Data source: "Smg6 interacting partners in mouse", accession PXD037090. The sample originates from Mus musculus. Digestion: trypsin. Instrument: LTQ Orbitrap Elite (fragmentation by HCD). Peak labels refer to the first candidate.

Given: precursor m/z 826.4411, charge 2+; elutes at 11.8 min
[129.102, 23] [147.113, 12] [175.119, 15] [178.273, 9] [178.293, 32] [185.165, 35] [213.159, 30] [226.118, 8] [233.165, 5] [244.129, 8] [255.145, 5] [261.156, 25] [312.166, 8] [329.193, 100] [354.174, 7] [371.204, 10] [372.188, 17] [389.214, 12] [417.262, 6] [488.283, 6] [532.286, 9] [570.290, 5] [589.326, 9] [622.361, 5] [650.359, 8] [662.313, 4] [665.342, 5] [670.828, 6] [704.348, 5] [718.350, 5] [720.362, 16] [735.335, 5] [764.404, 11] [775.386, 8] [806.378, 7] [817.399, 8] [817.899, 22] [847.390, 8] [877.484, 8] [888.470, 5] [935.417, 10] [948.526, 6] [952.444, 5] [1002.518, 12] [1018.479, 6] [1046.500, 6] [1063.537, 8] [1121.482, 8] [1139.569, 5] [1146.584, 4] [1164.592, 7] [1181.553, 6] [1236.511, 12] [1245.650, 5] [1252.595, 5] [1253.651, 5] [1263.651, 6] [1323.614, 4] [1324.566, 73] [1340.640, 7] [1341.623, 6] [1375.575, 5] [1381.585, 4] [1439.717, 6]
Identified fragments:
  147.113 y1
  261.156 y2
  389.214 y3
  488.283 y4
  589.326 y5
  704.348 y6
  775.386 y7
  888.470 y8
  1002.518 y9
  1139.569 y10
  570.290 y10++
  1340.640 y12
  670.828 y12++
  1439.717 y13
  720.362 y13++
  213.159 b2
  650.359 b6
  764.404 b7
  877.484 b8
  948.526 b9
  1063.537 b10
  532.286 b10++
  1164.592 b11
  1263.651 b12
  129.102 y1-H2O
  244.129 y2-NH3
  371.204 y3-H2O
  372.188 y3-NH3
  1323.614 y12-NH3
  662.313 y12-NH3++
  1146.584 b11-H2O
  1245.650 b12-H2O
  185.165 a2
  622.361 a6
Putative peptide: VIVSNHNLADTVQNK 99%
Modifications: none | Elemental formula: C70H118N22O24 | Monoisotopic mass: 1650.8689 Da | Cleavages seen: 12 of 14 | Protein: A-kinase anchor protein 3 (Akap3, O88987) | Position in protein: 768-782 | Residues the ladder does not order: V1-I2, S4-N5
Another precursor seems to contribute: IFRDGEEAGAYDGPR, charge 2, m/z 826.89; its peaks: y1 175.119, y3 329.193, b3 417.262, b6 718.350, y7 735.335, y8 806.378, b7 847.390, y9 935.417, y11 1121.482, y12 1236.511, b12 1324.566